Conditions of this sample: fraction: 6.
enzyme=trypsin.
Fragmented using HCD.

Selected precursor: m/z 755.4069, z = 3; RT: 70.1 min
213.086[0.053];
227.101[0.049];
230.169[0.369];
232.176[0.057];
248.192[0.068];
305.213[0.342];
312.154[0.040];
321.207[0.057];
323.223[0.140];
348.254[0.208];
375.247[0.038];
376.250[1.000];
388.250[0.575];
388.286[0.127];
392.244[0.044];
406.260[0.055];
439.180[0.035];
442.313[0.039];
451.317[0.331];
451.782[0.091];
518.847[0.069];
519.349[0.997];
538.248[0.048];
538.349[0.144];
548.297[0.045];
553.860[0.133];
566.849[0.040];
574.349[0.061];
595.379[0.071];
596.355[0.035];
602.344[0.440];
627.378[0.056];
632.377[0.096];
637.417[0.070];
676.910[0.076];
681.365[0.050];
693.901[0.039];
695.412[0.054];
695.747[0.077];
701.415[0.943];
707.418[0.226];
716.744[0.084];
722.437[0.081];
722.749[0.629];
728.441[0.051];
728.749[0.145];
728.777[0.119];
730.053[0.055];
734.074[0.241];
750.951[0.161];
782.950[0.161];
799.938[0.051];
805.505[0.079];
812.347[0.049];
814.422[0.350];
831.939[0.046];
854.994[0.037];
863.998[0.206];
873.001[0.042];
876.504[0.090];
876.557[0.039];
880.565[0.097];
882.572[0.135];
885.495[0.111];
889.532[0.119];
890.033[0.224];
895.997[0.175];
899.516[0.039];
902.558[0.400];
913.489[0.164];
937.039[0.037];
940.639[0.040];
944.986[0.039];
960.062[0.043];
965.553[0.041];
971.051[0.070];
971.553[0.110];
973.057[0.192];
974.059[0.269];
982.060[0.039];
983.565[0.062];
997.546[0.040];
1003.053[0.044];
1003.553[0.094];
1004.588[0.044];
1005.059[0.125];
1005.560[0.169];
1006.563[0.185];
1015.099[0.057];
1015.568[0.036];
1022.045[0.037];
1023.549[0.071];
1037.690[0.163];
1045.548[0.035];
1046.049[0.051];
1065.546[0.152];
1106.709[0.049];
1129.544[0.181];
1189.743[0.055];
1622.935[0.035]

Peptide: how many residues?
Length: 12 residues.

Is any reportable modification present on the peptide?
Yes. To be listed: a TMTpro tag on the N-terminus, oxidation on M7, phosphorylation on S8, a TMTpro tag on K11 and a TMTpro tag on K12.

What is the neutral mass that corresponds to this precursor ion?
2263.199 Da, obtained as 3 × (m/z − 1.00728).

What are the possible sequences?
[TMTpro]-APEPDVM[Oxidation]S[Phospho]PGK[TMTpro]K[TMTpro] (99%)

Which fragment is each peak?
305.213 -> intact tag, 312.154 -> PDV internal, 348.254 -> a1, 376.250 -> b1, 439.180 -> PEPD internal, 442.313 -> y2++, 451.317 -> y1, 519.349 -> y4++, 538.248 -> PEPDV internal, 553.860 -> y5-H3PO4++, 574.349 -> a3, 602.344 -> b3, 627.378 -> y6-H3PO4++, 676.910 -> y7-H3PO4++, 722.749 -> precursor-H3PO4+++, 734.074 -> precursor-CH4SO+++, 782.950 -> y9-H3PO4++, 799.938 -> y9-CH4SO++, 814.422 -> b5, 831.939 -> y9++, 885.495 -> a6, 895.997 -> y11-H3PO4++, 913.489 -> b6, 940.639 -> y3, 944.986 -> y11++, 1037.690 -> y4, 1106.709 -> y5-H3PO4, 1129.544 -> b8-H3PO4